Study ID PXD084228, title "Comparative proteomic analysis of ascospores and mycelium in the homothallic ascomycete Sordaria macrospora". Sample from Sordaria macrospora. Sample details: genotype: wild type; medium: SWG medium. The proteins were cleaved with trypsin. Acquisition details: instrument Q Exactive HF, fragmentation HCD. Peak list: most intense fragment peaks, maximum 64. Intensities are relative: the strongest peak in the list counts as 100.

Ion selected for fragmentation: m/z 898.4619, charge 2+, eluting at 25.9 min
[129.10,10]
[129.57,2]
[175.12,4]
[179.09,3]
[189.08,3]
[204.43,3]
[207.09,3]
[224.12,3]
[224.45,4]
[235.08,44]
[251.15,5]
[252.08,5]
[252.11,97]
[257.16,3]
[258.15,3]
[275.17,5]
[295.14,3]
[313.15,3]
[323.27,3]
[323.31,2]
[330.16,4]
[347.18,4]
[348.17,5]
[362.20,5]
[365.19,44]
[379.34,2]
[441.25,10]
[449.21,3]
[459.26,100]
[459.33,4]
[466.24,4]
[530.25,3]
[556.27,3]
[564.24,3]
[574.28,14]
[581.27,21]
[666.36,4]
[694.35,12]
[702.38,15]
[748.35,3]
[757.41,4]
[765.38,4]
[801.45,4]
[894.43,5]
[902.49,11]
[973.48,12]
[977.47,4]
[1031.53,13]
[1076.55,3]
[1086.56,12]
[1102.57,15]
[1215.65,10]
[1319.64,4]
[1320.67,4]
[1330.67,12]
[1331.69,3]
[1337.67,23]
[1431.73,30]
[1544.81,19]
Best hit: NHLTDLAETVKDPSQK
ID confidence: 99%
Share of listed intensity explained: 87% | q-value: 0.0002 | Protein: UTP--glucose-1-phosphate uridylyltransferase (SMACR_04810, A0A8S8ZWD4) | Species: Sordaria macrospora | Neutral mass: 1794.909 Da
Annotated peaks: 129.10 [y1-H2O], 224.12 [a2], 235.08 [b2-NH3], 251.15 [int. HL], 252.11 [b2], 257.16 [y2-H2O], 258.15 [y2-NH3], 275.17 [y2], 313.15 [int. PSQ], 347.18 [b3-H2O], 348.17 [b3-NH3], 362.20 [y3], 365.19 [b3], 441.25 [y4-H2O], 449.21 [b4-NH3], 459.26 [y4], 466.24 [b4], 556.27 [y5-H2O], 564.24 [b5-NH3], 574.28 [y5], 581.27 [b5], 694.35 [b6], 702.38 [y6], 748.35 [b7-NH3], 765.38 [b7], 801.45 [y7], 894.43 [b8], 902.49 [y8], 977.47 [b9-H2O], 1031.53 [y9], 1076.55 [b10-H2O], 1102.57 [y10], 1215.65 [y11], 1319.64 [b12-H2O], 1330.67 [y12], 1337.67 [b12], 1431.73 [y13], 1544.81 [y14]